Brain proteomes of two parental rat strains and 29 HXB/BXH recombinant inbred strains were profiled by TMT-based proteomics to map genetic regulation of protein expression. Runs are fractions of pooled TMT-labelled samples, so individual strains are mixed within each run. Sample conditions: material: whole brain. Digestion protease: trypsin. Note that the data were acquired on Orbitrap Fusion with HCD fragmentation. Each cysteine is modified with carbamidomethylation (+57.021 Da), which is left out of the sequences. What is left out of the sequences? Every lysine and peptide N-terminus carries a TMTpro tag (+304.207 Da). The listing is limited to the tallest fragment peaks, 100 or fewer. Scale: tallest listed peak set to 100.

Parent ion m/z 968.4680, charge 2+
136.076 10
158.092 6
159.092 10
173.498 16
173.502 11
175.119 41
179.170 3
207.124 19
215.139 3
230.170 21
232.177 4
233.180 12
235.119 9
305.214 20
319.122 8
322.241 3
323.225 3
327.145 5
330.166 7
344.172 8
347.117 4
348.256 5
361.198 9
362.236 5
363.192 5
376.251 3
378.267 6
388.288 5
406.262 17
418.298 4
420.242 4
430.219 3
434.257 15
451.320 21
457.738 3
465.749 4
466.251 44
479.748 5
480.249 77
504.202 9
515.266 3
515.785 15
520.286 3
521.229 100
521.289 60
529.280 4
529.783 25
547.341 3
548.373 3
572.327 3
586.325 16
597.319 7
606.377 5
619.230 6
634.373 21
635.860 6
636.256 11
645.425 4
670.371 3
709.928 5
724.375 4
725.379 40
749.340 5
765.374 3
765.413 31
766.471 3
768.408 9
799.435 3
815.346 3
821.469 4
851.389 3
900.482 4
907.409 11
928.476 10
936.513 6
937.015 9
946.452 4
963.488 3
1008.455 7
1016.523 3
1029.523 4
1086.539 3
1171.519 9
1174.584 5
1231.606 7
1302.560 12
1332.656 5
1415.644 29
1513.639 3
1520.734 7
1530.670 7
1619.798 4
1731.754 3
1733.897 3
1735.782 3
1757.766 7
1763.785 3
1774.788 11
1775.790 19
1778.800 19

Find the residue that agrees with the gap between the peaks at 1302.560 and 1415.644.
Measured gap 113.084 versus residue mass 113.084: a match to leucine or isoleucine (L/I).

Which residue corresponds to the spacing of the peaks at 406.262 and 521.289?
The match is aspartate (D): gap 115.027, residue mass 115.027.

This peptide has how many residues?
The peptide has 13 residues.

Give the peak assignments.
136.076: imm Y, 158.092: y1-NH3, 159.092: imm W, 175.119: y1, 215.139: int. TL, 305.214: whole tag, 319.122: int. CW-CO, 330.166: int. TLD, 344.172: y2-NH3, 347.117: int. CW, 361.198: y2, 378.267: a1, 406.262: b1, 504.202: y3-NH3, 521.229: y3, 521.289: b2, 606.377: a3, 619.230: y4-NH3, 634.373: b3, 636.256: y4, 749.340: y5, 765.413: b4, 900.482: a5, 907.409: y7, 928.476: b5, 1008.455: y8, 1029.523: b6, 1086.539: b7, 1171.519: y9, 1302.560: y10, 1415.644: y11, 1513.639: y12-NH3, 1530.670: y12

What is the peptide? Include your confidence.
TDIMYTGTLDCWR
Match probability: 99%

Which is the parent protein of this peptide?
ADP/ATP translocase 2 (Slc25a5, Q09073), residues 247 to 259 (not unique: other genes encoding it, 1).

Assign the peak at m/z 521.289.
Ion b2 is the peak at m/z 521.289: the first 2 residues (TD), charge 1+.